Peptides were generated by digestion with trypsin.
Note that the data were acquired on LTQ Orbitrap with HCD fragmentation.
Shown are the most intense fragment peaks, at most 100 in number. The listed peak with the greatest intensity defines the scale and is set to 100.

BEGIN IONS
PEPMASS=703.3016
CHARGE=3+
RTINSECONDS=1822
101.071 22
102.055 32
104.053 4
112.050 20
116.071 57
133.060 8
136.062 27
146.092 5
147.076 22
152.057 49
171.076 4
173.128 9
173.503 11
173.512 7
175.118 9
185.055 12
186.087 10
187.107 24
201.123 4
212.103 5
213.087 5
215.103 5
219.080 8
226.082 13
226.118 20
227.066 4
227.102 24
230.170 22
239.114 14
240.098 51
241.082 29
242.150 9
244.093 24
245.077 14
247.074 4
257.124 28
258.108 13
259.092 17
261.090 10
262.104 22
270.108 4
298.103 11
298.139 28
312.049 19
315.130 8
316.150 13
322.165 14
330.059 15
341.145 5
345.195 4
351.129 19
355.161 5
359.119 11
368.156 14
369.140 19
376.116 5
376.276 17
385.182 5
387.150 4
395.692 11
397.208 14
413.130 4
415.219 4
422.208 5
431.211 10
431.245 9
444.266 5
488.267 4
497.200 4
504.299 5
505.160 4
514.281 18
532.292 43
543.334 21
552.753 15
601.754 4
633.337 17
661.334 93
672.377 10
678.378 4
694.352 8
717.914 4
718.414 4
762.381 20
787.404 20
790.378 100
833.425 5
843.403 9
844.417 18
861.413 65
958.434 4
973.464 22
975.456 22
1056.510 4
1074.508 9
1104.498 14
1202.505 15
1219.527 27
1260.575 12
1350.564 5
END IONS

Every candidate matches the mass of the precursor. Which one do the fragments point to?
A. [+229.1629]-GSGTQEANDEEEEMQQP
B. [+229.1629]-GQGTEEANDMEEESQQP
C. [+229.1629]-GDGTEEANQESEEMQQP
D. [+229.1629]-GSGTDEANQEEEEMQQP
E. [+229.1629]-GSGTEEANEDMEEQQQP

Answer: E

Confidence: 0.99
Peak annotations: 101.071 = imm Q, 102.055 = imm E, 104.053 = imm M, 116.071 = y1, 226.118 = y2-H2O, 227.102 = y2-NH3, 230.170 = tag ion, 315.130 = int. EAN, 355.161 = y3-NH3, 359.119 = int. NED, 369.140 = int. EEQ-H2O, 376.116 = int. EDM, 385.182 = int. QQQ, 387.150 = int. EEQ, 431.245 = b3, 504.299 = a4, 505.160 = int. EDME, 514.281 = b4-H2O, 532.292 = b4, 633.337 = a5, 661.334 = b5, 762.381 = a6, 790.378 = b6, 843.403 = b7-H2O, 861.413 = b7, 958.434 = b8-NH3, 975.456 = b8, 1104.498 = b9, 1202.505 = b10-NH3, 1219.527 = b10, 1350.564 = b11